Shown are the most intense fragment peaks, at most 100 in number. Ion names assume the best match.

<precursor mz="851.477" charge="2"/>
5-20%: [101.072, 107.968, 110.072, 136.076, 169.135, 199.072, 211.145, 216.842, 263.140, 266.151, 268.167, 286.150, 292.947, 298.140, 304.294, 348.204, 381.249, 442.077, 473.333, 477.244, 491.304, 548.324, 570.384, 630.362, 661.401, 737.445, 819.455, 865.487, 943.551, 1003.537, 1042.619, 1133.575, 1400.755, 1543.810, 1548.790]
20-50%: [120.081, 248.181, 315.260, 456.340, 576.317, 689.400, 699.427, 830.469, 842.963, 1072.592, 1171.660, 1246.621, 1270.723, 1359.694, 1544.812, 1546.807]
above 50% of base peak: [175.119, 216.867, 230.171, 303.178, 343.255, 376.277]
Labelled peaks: {"101.072": "Imm-Q", "175.119": "y1", "230.171": "whole tag", "286.150": "y2-NH3", "303.178": "y2", "315.260": "a1", "343.255": "b1", "456.340": "b2", "570.384": "b3", "630.362": "y5", "699.427": "b4", "830.469": "b5", "842.963": "prec-NH3++", "943.551": "b6", "1003.537": "y8", "1072.592": "b7", "1171.660": "b8", "1246.621": "y10", "1270.723": "b9", "1359.694": "y11"}
Best candidate: (tmt)-ILNEMLEVVEQR (prob. 0.99)
Modified residues: a TMT 6/10/11-plex tag on the N-terminus; Elemental formula: C71[13C]4H129N18[15N]O23S; Calculated monoisotopic mass: 1700.9334 Da; Matched intensity: 51%; Observed mass: 1700.939 Da; Stretches of unproven order: none

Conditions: The sample analysed here came from Rattus norvegicus. Sample details: material: adenohypophysis; multiplexed conditions: negative control and GnRH (gonadorelin) treated. Peptides were produced with trypsin as the protease. The instrument was Q Exactive HF, and the fragmentation method was HCD.